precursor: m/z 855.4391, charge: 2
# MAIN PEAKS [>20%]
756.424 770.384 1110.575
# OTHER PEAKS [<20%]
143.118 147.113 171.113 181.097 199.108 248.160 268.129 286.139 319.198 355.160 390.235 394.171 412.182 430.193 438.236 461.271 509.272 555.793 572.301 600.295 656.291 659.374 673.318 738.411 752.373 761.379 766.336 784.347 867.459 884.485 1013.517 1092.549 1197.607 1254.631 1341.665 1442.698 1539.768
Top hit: AVPTSGSPEQPPTAAATK - 99%
Chemical formula: C73H120N20O27 | Error: +0.3 ppm | Explained intensity: 89% | Bond coverage: 15 of 17
Explained peaks: 143.118 a2 | 147.113 y1 | 171.113 b2 | 181.097 internal PT-H2O | 199.108 internal PT | 248.160 y2 | 268.129 internal PTS-H2O | 286.139 internal PTS | 319.198 y3 | 355.160 internal PEQ | 390.235 y4 | 430.193 internal PTSGS | 438.236 b5-H2O | 461.271 y5 | 509.272 internal PPTAAA | 555.793 y11^2 | 572.301 a7 | 600.295 b7 | 659.374 y7 | 738.411 y8-H2O | 756.424 y8 | 761.379 y16-H2O^2 | 770.384 y16^2 | 867.459 y9-NH3 | 884.485 y9 | 1013.517 y10 | 1110.575 y11 | 1197.607 y12 | 1254.631 y13 | 1341.665 y14 | 1442.698 y15 | 1539.768 y16

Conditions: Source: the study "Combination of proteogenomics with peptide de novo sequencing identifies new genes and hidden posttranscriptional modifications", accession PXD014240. The sample was sourced from Sordaria macrospora. Conditions of this sample: strain: R19027 (wild type); genotype: wild type; genome: PRJNA391581; material: mycelium; time: 7 days; medium: BMM liquid medium; method: trypsin digestion, pH 8. Enzyme used for proteolysis: trypsin.